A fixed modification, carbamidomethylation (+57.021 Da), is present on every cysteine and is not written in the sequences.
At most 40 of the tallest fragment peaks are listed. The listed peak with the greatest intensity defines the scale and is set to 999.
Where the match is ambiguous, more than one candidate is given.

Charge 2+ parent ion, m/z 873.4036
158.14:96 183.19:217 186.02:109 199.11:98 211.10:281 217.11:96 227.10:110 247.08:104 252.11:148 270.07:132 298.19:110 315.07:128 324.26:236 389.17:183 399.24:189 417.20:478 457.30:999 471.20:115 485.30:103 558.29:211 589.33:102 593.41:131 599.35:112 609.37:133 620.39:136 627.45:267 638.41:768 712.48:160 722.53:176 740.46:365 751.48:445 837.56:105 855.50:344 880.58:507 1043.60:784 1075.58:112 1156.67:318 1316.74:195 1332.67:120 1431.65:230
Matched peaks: 158.14 a2; 186.02 b2; 298.19 b3-NH3 or y2; 315.07 b3; 620.39 y5-H2O; 638.41 y5; 751.48 y6; 880.58 y7; 1043.60 y8; 1156.67 y9; 1316.74 y10; 1431.65 y11 or b12-NH3
ID: NAEDCLYELPENIR[Label:13C(6)15N(4)]
Reliability: 99%
Precursor error: -2.2 ppm | Explained intensity: 40% | Backbone bonds with an ion: 8 of 13 | From protein: Splicing factor C9orf78 (C9orf78, Q9NZ63) | Position in protein: 141-154 | Precursor neutral mass: 1744.793 Da | Order not shown by the fragments: N1-A2, P10-R14

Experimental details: Sampled organism(s): Homo sapiens. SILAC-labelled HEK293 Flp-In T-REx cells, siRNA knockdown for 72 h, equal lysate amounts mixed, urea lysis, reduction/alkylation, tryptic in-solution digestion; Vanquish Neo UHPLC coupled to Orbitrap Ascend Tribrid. Experimental condition: strain: HEK293 Flp-In T-REx; material: whole cell lysate; medium: SILAC DMEM high glucose with 10% dialyzed FBS; time: 72 h after siRNA transfection; silac mix: TRABD siRNA versus non-targeting siRNA. The proteins underwent trypsin digestion. Run on Orbitrap Ascend, fragmented with HCD. Low-resolution MS/MS; allow 0.5 m/z on fragment masses.